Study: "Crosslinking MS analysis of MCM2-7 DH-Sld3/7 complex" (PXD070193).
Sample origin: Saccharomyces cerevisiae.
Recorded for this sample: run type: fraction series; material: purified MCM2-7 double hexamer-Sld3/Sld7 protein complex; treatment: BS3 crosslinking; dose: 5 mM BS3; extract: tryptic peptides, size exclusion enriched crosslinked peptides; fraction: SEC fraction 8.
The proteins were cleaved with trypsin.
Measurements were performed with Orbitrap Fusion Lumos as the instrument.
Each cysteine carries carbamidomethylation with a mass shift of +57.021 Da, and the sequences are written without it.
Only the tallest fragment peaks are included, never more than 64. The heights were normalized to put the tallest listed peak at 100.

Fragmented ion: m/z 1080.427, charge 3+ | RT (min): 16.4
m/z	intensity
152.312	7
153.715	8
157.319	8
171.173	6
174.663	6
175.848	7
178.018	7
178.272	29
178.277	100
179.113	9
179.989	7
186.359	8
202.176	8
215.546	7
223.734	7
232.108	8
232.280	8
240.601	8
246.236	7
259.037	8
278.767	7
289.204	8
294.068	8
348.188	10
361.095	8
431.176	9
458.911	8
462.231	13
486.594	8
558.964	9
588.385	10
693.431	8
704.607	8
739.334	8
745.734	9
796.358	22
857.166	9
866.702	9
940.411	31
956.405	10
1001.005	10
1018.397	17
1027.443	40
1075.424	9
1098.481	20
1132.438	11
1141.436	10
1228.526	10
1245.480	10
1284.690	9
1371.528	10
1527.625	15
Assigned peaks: 348.188 y4, 462.231 y6, 739.334 y9, 796.358 y10, 940.411 y12, 1027.443 y13, 1098.481 y14, 1527.625 y19, 1018.397 b13, 1075.424 b14, 1132.438 b15, 1141.436 b28-H2O++
Rank 1: GGSGGSH[Oxidation]GGGSGFGGESGGSYGGGEEASGSGGGYGGGSGK (30%)
Neutral mass: 3238.259 Da